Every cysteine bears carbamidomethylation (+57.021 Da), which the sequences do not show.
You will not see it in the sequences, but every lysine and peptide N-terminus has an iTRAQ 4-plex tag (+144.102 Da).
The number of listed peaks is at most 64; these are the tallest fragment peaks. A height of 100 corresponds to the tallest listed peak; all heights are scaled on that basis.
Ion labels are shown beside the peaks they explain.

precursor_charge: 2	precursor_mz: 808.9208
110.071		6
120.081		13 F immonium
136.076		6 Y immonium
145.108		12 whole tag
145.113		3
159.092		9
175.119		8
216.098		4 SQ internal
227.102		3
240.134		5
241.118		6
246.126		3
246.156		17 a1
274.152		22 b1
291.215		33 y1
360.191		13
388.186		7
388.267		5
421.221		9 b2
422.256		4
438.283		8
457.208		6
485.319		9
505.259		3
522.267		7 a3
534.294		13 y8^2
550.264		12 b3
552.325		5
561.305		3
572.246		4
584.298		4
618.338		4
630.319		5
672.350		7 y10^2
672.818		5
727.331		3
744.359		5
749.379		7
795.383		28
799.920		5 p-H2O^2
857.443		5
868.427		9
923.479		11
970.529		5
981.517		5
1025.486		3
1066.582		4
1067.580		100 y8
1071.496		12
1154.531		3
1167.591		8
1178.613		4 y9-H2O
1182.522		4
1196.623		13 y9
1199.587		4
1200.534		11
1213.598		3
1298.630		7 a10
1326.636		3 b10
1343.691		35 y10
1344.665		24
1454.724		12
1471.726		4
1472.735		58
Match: EFEEGLVSQYK
Conf.: 75%
Runners-up: anything else 25%

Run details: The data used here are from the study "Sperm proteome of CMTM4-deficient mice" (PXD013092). The sample under study is from Mus musculus. Recorded for this sample: material: sperm; itraq mix: Cmtm4 knockout and wild type. The proteins were cleaved with trypsin. Recorded on Q Exactive.